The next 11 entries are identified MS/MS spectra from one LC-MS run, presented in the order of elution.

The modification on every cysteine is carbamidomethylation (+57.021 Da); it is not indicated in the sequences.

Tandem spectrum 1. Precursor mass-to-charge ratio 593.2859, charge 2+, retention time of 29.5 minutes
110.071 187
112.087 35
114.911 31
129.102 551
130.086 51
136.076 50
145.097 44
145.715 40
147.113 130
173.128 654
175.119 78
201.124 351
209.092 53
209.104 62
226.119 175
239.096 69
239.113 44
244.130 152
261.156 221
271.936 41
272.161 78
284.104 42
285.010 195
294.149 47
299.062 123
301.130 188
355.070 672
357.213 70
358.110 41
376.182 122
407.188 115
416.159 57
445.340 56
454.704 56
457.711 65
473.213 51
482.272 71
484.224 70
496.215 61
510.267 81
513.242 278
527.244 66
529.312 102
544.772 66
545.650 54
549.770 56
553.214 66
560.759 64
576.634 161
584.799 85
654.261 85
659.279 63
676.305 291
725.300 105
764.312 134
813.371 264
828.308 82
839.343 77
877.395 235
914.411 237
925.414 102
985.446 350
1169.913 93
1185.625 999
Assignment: SLATHYHDNK (near certain, 99%)
Calculated mass: 1184.5574 Da; Error: -0.2 ppm; Cleavages seen: 9 of 9
Peaks accounted for:
* 110.07 = H immonium
* 129.10 = y(1)-H2O
* 130.09 = y(1)-NH3
* 136.08 = Y immonium
* 147.11 = y(1)
* 173.13 = a(2)
* 201.12 = b(2)
* 239.11 = int(TH)
* 244.13 = y(2)-NH3
* 261.16 = y(2)
* 272.16 = b(3)
* 301.13 = int(HY)
* 376.18 = y(3)
* 407.19 = y(6)++
* 416.16 = int(YHD)
* 457.71 = y(7)++
* 473.21 = int(ATHY)
* 482.27 = a(5)
* 484.22 = y(8)-H2O++
* 496.22 = y(4)-NH3
* 510.27 = b(5)
* 513.24 = y(4)
* 549.77 = y(9)++
* 553.21 = int(HYHD)
* 659.28 = y(5)-NH3
* 676.31 = y(5)
* 813.37 = y(6)
* 914.41 = y(7)
* 925.41 = b(8)
* 985.45 = y(8)

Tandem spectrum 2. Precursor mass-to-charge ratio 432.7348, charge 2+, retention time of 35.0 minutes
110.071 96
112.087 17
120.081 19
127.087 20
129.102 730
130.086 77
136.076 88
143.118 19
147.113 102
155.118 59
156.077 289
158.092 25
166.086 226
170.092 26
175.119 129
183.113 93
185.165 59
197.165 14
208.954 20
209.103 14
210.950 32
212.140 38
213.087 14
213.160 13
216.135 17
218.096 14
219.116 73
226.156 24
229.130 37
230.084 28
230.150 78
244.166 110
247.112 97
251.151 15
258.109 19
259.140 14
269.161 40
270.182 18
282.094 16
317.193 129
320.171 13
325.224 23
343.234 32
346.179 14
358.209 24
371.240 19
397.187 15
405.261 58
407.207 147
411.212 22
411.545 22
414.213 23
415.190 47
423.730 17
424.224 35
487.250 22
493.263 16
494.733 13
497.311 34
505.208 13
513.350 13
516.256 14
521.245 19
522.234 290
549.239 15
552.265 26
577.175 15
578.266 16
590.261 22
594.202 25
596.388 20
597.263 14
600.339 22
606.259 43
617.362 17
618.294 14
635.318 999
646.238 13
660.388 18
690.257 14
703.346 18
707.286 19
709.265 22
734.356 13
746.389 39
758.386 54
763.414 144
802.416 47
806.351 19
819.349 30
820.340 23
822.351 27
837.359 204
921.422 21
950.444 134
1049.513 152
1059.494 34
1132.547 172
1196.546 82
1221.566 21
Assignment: TKLDMTR (near certain, 99%)
Calculated mass: 863.4535 Da; Error: +1.8 ppm; Cleavages seen: 5 of 6
Peaks accounted for:
* 112.09 = R-NH3 immonium
* 158.09 = y(1)-NH3
* 175.12 = y(1)
* 212.14 = b(2)-H2O
* 230.15 = b(2)
* 259.14 = y(2)-NH3
* 325.22 = b(3)-H2O
* 343.23 = b(3)
* 407.21 = y(3)
* 423.73 = parent-H2O++
* 424.22 = parent-NH3++
* 505.21 = y(4)-NH3
* 522.23 = y(4)
* 618.29 = y(5)-NH3
* 635.32 = y(5)
* 746.39 = y(6)-NH3
* 763.41 = y(6)

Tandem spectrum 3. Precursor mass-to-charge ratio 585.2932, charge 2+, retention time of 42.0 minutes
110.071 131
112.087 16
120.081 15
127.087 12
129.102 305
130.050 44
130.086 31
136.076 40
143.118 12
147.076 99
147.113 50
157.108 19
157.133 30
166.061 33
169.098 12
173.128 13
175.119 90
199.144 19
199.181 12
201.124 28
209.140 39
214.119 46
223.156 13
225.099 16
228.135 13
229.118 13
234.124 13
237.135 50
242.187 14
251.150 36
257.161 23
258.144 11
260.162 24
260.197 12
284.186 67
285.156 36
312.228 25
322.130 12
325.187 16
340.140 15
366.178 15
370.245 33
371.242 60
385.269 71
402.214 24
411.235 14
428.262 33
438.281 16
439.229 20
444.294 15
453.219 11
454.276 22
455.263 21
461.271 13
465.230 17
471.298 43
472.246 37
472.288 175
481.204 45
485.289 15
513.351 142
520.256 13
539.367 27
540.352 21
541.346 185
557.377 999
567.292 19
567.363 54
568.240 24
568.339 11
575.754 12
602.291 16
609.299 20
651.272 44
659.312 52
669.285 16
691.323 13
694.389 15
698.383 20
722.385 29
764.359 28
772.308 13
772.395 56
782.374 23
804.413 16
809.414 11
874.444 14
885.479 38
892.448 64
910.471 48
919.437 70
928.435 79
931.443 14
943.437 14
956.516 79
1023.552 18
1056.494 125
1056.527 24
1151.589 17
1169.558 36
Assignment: IHDLDDGSGLK (very likely, 90%)
Calculated mass: 1168.5724 Da; Error: -0.5 ppm; Cleavages seen: 7 of 10
Peaks accounted for:
* 110.07 = H immonium
* 129.10 = y(1)-H2O
* 130.09 = y(1)-NH3
* 147.11 = y(1)
* 223.16 = a(2)
* 242.19 = y(2)-H2O
* 251.15 = b(2)
* 260.20 = y(2)
* 366.18 = b(3)
* 461.27 = y(5)
* 691.32 = y(7)
* 804.41 = y(8)
* 919.44 = y(9)
* 1056.49 = y(10)

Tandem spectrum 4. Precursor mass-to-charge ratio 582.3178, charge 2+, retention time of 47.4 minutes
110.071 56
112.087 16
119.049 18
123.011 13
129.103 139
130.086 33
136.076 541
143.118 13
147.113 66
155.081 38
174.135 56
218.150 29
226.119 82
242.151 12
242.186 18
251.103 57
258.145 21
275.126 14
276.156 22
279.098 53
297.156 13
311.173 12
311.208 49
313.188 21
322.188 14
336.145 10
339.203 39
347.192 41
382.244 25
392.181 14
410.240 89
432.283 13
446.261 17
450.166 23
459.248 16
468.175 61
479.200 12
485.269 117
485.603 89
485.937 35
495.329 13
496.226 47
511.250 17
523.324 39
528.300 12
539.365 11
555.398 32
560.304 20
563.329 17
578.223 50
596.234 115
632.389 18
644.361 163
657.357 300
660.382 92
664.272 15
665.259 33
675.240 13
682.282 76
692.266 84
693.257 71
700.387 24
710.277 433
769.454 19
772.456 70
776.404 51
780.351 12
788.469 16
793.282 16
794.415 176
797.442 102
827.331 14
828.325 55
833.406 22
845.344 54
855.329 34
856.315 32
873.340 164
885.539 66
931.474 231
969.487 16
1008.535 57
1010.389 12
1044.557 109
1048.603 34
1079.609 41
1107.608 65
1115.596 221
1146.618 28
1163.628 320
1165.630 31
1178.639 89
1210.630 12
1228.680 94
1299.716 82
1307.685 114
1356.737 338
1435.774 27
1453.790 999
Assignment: DYLKPDTIAK (near certain, 99%)
Calculated mass: 1162.6234 Da; Error: -2.0 ppm; Cleavages seen: 8 of 9
Peaks accounted for:
* 129.10 = y(1)-H2O
* 130.09 = y(1)-NH3
* 136.08 = Y immonium
* 147.11 = y(1)
* 218.15 = y(2)
* 251.10 = a(2)
* 279.10 = b(2)
* 392.18 = b(3)
* 432.28 = y(4)
* 644.36 = y(6)
* 772.46 = y(7)
* 833.41 = b(7)
* 885.54 = y(8)
* 1048.60 = y(9)
* 1163.63 = parent

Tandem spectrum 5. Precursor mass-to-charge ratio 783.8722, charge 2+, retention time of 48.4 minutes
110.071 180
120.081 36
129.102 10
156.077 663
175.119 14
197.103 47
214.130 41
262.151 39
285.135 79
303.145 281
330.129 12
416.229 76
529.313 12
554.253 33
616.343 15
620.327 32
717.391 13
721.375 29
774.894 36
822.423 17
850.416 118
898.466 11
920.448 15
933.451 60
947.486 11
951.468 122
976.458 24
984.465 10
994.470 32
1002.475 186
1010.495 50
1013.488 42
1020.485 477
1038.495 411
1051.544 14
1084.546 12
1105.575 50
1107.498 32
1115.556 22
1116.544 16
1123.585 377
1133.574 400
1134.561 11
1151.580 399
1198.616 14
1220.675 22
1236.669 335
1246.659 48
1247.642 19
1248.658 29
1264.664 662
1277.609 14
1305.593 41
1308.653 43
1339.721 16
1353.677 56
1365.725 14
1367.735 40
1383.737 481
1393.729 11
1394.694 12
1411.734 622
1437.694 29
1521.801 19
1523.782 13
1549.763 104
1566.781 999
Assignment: EEAIALRDDYESR (very likely, 90%)
Calculated mass: 1565.7322 Da; Error: -1.5 ppm; Cleavages seen: 7 of 12
Peaks accounted for:
* 175.12 = y(1)
* 262.15 = y(2)
* 330.13 = b(3)
* 554.25 = y(4)
* 898.47 = b(8)
* 1013.49 = b(9)
* 1107.50 = y(9)-NH3
* 1305.59 = b(11)
* 1308.65 = y(11)
* 1437.69 = y(12)

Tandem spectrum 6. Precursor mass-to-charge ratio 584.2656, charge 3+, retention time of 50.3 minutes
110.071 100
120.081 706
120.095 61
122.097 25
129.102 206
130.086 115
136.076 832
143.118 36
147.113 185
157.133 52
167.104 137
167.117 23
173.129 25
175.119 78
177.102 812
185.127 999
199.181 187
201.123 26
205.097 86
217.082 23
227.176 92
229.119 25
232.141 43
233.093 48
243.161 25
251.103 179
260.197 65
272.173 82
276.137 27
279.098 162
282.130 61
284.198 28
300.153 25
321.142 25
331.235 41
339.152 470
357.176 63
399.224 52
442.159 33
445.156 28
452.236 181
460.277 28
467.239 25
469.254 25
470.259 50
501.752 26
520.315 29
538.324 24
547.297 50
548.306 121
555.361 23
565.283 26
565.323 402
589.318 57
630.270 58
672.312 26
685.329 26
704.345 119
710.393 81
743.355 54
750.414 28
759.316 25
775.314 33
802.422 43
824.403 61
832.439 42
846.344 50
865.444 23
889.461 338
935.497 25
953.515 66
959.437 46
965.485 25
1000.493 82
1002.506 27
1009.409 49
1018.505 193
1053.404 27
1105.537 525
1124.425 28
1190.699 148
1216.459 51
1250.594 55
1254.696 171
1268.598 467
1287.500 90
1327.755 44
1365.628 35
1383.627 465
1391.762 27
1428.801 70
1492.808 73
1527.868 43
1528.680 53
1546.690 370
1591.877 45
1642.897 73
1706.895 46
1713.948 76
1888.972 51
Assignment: GFYDYSEGKDEEAIK (near certain, 99%)
Calculated mass: 1749.7734 Da; Error: +0.9 ppm; Cleavages seen: 13 of 14
Peaks accounted for:
* 120.08 = F immonium
* 129.10 = y(1)-H2O
* 130.09 = y(1)-NH3
* 136.08 = Y immonium
* 147.11 = y(1)
* 157.13 = int(AI-CO)
* 177.10 = a(2)
* 185.13 = int(AI)
* 205.10 = b(2)
* 217.08 = int(SE)
* 233.09 = int(YS-H2O)
* 251.10 = int(YS)
* 260.20 = y(2)
* 279.10 = int(YD)
* 331.24 = y(3)
* 442.16 = int(YDY)
* 445.16 = int(DEEA)
* 460.28 = y(4)
* 589.32 = y(5)
* 704.35 = y(6)
* 832.44 = y(7)
* 889.46 = y(8)
* 1000.49 = y(9)-H2O
* 1018.51 = y(9)
* 1105.54 = y(10)
* 1250.59 = y(11)-H2O
* 1268.60 = y(11)
* 1365.63 = y(12)-H2O
* 1383.63 = y(12)
* 1528.68 = y(13)-H2O
* 1546.69 = y(13)

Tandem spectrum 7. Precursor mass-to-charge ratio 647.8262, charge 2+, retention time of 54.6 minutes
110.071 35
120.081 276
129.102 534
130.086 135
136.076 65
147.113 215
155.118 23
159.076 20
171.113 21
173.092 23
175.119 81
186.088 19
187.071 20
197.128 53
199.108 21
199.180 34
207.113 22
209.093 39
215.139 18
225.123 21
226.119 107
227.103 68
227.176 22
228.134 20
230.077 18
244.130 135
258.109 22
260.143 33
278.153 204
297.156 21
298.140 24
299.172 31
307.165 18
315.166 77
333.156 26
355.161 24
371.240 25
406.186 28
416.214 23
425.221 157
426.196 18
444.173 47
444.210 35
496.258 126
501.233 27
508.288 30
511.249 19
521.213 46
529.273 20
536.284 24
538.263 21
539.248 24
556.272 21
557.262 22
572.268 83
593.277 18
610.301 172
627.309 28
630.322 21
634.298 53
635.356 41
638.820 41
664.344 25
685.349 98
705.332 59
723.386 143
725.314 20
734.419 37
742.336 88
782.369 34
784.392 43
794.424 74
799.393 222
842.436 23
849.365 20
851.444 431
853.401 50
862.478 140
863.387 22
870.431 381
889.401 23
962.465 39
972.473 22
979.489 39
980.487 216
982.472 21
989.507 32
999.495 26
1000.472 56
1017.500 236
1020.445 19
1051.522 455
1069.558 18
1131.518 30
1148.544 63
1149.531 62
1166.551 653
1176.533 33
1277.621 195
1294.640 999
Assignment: KDAEGALNAFMK (near certain, 99%)
Calculated mass: 1293.6387 Da; Error: -0.7 ppm; Cleavages seen: 11 of 11
Peaks accounted for:
* 120.08 = F immonium
* 129.10 = y(1)-H2O
* 130.09 = y(1)-NH3
* 147.11 = y(1)
* 159.08 = int(DA-CO)
* 186.09 = int(NA)
* 187.07 = int(DA)
* 226.12 = b(2)-H2O
* 227.10 = b(2)-NH3
* 228.13 = int(LN)
* 244.13 = b(2)
* 258.11 = int(AEG)
* 260.14 = y(2)-H2O
* 278.15 = y(2)
* 297.16 = b(3)-H2O
* 298.14 = b(3)-NH3
* 299.17 = int(ALN)
* 315.17 = b(3)
* 333.16 = int(NAF)
* 416.21 = a(4)
* 425.22 = y(3)
* 426.20 = b(4)-H2O
* 444.21 = b(4)
* 496.26 = y(4)
* 501.23 = b(5)
* 572.27 = b(6)
* 593.28 = y(5)-NH3
* 610.30 = y(5)
* 638.82 = parent-H2O++
* 685.35 = b(7)
* 723.39 = y(6)
* 782.37 = b(8)-NH3
* 794.42 = y(7)
* 799.39 = b(8)
* 842.44 = a(9)
* 851.44 = y(8)
* 853.40 = b(9)-NH3
* 870.43 = b(9)
* 980.49 = y(9)
* 989.51 = a(10)
* 999.50 = b(10)-H2O
* 1000.47 = b(10)-NH3
* 1017.50 = b(10)
* 1051.52 = y(10)
* 1131.52 = b(11)-NH3
* 1148.54 = b(11)
* 1149.53 = y(11)-NH3
* 1166.55 = y(11)
* 1294.64 = parent
Probable second peptide in the scan: LGEHVVVIGGGNTAIDCAR, 3+, precursor 646.67. Ions: b(2) 171.11, y(1) 175.12, y(3) 406.19, y(4) 521.21, b(5) 536.28, y(5) 634.30, y(6) 705.33, b(7) 734.42

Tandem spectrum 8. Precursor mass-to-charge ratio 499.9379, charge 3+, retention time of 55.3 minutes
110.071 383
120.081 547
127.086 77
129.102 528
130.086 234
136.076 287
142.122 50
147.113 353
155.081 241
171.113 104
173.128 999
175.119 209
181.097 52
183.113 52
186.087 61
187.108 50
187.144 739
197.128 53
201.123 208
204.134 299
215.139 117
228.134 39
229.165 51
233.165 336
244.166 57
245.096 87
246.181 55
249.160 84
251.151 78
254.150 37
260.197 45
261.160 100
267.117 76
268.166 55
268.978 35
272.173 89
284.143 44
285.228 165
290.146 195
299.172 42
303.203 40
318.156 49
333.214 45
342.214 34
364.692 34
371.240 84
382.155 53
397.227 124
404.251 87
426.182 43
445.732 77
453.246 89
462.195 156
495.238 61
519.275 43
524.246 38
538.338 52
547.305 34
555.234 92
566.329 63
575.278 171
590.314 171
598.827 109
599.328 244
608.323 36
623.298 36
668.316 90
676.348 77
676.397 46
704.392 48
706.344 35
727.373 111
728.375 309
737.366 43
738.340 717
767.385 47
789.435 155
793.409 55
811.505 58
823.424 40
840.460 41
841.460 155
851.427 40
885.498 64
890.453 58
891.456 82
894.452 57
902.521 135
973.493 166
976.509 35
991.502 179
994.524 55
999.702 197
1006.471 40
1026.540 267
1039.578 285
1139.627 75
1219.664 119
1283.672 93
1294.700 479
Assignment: TIPM(ox)HLIEEASIK (near certain, 99%)
Calculated mass: 1496.7909 Da; Error: +0.7 ppm; Cleavages seen: 8 of 12
Peaks accounted for:
* 110.07 = H immonium
* 129.10 = y(1)-H2O
* 130.09 = y(1)-NH3
* 147.11 = y(1)
* 187.14 = a(2)
* 197.13 = b(2)-H2O
* 201.12 = y(4)-NH3++
* 215.14 = b(2)
* 260.20 = y(2)
* 382.16 = int(PM(ox)H)
* 495.24 = int(IPM(ox)H)
* 547.31 = y(5)
* 608.32 = int(PM(ox)HLI)
* 676.35 = y(6)
* 737.37 = int(PM(ox)HLIE)
* 789.44 = y(7)
* 885.50 = y(8)-NH3
* 902.52 = y(8)
* 1039.58 = y(9)
* 1219.66 = y(11)-CH4SO
* 1283.67 = y(11)

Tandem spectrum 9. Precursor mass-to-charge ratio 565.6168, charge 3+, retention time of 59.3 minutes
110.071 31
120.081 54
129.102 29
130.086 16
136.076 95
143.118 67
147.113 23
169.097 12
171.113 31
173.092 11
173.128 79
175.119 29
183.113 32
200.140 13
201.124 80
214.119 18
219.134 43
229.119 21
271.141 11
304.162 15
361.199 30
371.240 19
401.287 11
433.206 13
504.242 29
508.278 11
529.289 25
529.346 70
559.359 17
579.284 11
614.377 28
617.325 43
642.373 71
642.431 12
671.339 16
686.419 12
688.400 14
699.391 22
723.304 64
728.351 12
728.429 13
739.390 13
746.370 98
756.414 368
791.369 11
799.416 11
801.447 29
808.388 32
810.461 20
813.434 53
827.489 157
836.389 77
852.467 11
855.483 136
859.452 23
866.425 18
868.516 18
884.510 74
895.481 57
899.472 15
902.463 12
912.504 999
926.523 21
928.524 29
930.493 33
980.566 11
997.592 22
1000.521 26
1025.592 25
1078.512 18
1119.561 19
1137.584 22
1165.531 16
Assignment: VGDHAENIIELAEER (very likely, 90%)
Calculated mass: 1693.8271 Da; Error: +0.9 ppm; Cleavages seen: 8 of 14
Peaks accounted for:
* 110.07 = H immonium
* 129.10 = a(2)
* 175.12 = y(1)
* 304.16 = y(2)
* 433.21 = y(3)
* 504.24 = y(4)
* 617.33 = y(5)
* 723.30 = b(7)
* 728.35 = y(6)-H2O
* 746.37 = y(6)
* 836.39 = b(8)
* 859.45 = y(7)
* 1078.51 = b(10)

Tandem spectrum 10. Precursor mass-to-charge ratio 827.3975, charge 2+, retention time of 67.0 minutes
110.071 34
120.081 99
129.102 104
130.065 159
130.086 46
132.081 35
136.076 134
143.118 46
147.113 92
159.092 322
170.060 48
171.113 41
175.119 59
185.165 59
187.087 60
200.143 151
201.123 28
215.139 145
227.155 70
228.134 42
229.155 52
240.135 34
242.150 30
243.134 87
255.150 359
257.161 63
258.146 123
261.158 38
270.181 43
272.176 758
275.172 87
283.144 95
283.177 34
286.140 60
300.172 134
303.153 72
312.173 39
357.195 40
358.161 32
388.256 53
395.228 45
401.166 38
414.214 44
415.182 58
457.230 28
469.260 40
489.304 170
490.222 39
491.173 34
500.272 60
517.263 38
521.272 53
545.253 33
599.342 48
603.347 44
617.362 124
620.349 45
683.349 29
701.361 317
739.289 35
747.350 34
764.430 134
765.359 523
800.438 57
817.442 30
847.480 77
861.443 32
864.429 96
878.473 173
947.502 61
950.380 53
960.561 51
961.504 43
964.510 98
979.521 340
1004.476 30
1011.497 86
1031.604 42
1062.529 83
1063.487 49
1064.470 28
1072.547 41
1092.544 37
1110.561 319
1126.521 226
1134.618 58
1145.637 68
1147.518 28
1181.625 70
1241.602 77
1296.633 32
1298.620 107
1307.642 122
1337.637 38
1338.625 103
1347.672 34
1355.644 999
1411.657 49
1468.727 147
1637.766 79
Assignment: LEDGIDFVPM(ox)SWTK (near certain, 99%)
Calculated mass: 1652.7756 Da; Error: +2.9 ppm; Cleavages seen: 9 of 13
Peaks accounted for:
* 120.08 = F immonium
* 129.10 = y(1)-H2O
* 130.09 = y(1)-NH3
* 147.11 = y(1)
* 159.09 = W immonium
* 215.14 = a(2)
* 243.13 = b(2)
* 358.16 = b(3)
* 415.18 = b(4)
* 521.27 = y(4)
* 701.36 = y(6)-CH4SO
* 747.35 = y(6)-H2O
* 765.36 = y(6)
* 864.43 = y(7)
* 947.50 = y(8)-CH4SO
* 1011.50 = y(8)
* 1062.53 = y(9)-CH4SO
* 1126.52 = y(9)
* 1296.63 = y(11)
* 1411.66 = y(12)
Probable second peptide in the scan: WLGGMMTNFQTIQK, 2+, precursor 827.91. Ions: y(2) 275.17, b(2) 300.17, b(3) 357.20, y(3) 388.26, b(4) 414.21, y(4) 489.30, b(5) 545.25, y(5) 617.36, y(6) 764.43, y(7) 878.47, y(8) 979.52, y(9) 1110.56, y(10) 1241.60, y(11) 1298.62, y(12) 1355.64, y(13) 1468.73

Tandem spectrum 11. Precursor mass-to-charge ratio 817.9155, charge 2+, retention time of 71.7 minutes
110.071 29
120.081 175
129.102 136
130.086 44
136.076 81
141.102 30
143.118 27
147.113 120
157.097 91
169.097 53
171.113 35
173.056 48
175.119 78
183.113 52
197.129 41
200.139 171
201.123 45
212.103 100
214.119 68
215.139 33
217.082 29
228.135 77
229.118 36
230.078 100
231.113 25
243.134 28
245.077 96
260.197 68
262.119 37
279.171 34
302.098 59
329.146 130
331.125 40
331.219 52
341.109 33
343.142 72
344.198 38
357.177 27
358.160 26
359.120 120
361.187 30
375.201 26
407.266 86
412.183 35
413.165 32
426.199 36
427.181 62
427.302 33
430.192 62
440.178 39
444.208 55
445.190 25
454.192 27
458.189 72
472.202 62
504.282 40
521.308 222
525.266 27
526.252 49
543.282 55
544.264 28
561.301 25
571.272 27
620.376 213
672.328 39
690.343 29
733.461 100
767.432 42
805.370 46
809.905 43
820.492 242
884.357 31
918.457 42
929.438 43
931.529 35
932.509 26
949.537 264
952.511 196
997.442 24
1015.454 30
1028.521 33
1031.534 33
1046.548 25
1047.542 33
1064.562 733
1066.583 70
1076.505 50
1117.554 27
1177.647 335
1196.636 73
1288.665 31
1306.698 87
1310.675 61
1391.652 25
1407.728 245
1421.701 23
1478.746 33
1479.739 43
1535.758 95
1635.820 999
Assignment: VGGDELDESIVNFIK (near certain, 99%)
Calculated mass: 1633.8199 Da; Error: -2.1 ppm; Cleavages seen: 14 of 14
Peaks accounted for:
* 120.08 = F immonium
* 129.10 = a(2)
* 130.09 = y(1)-NH3
* 147.11 = y(1)
* 157.10 = b(2)
* 173.06 = int(GD)
* 183.11 = int(SI-H2O)
* 201.12 = int(SI)
* 214.12 = b(3)
* 215.14 = int(EL-CO)
* 217.08 = int(ES)
* 229.12 = int(LD)
* 230.08 = int(GGD)
* 243.13 = int(EL)
* 245.08 = int(DE)
* 260.20 = y(2)
* 262.12 = int(NF)
* 302.10 = int(GDE)
* 329.15 = b(4)
* 358.16 = int(DEL)
* 359.12 = int(GGDE)
* 361.19 = int(VNF)
* 375.20 = int(NFI)
* 407.27 = y(3)
* 430.19 = a(5)
* 440.18 = b(5)-H2O
* 445.19 = int(LDES)
* 458.19 = b(5)
* 504.28 = y(4)-NH3
* 521.31 = y(4)
* 571.27 = b(6)
* 620.38 = y(5)
* 733.46 = y(6)
* 820.49 = y(7)
* 884.36 = b(9)-H2O
* 931.53 = y(8)-H2O
* 932.51 = y(8)-NH3
* 949.54 = y(8)
* 997.44 = b(10)-H2O
* 1015.45 = b(10)
* 1046.55 = y(9)-H2O
* 1047.54 = y(9)-NH3
* 1064.56 = y(9)
* 1177.65 = y(10)
* 1306.70 = y(11)
* 1478.75 = y(13)
* 1479.74 = y(13) 13C
* 1535.76 = y(14)

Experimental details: The digestion used trypsin. Mass spectrometer: Orbitrap Exploris 480.